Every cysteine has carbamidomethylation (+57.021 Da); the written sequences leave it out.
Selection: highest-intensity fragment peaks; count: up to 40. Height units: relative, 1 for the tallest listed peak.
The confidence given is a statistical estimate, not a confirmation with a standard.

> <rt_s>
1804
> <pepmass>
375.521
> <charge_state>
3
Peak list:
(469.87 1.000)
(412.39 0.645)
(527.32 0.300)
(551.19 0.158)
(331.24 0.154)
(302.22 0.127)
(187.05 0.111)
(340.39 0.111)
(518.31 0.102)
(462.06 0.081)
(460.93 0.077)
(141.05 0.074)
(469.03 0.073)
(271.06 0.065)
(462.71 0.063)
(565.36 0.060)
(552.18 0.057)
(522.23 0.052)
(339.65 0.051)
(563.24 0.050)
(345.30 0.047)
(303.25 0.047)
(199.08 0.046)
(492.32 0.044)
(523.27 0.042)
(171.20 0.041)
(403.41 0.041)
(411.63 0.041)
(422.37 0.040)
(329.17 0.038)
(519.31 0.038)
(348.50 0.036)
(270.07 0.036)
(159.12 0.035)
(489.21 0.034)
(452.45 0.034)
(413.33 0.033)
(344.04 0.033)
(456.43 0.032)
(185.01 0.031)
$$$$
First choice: ADDPYAHLSK(+8), 0.99
Mods: a heavy SILAC label on K10
Calculated monoisotopic mass: 1123.5389 Da
Matched intensity: 58%
Protein match: ATP-binding cassette sub-family F member 1 (ABCF1, Q8NE71)
Precursor neutral mass: 1123.541 Da
Residues whose order the peaks leave open: P4-Y5, H7-K10
Labelled peaks: a2+ (159.12), b2+ (187.05), b3+ (302.22), y7++ (412.39), y8++ (469.87), y4+ (492.32), y9-H2O++ (518.31), y9++ (527.32), y5+ (563.24)

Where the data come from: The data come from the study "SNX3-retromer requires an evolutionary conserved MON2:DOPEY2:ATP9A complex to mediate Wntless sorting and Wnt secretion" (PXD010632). organism=Homo sapiens. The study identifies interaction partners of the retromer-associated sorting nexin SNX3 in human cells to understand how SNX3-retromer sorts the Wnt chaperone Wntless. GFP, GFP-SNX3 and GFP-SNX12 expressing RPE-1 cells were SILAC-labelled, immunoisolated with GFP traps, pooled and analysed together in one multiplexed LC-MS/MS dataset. SILAC-labelled (light/medium/heavy) RPE-1 cells lysed in NP40 buffer; GFP nanotrap immunoisolation; pooled beads eluted in LDS buffer; SDS-PAGE separation; LC-MS/MS on LTQ Orbitrap Velos. The sample: strain: RPE-1; material: cell lysate; extract: GFP nanotrap immunoprecipitation; silac channels: GFP (light), GFP-SNX3 (medium), GFP-SNX12 (heavy). Protein cleavage by trypsin. How were the spectra acquired? On LTQ Orbitrap Velos, using CID. Fragment masses are of low resolution, good to about 0.5 m/z.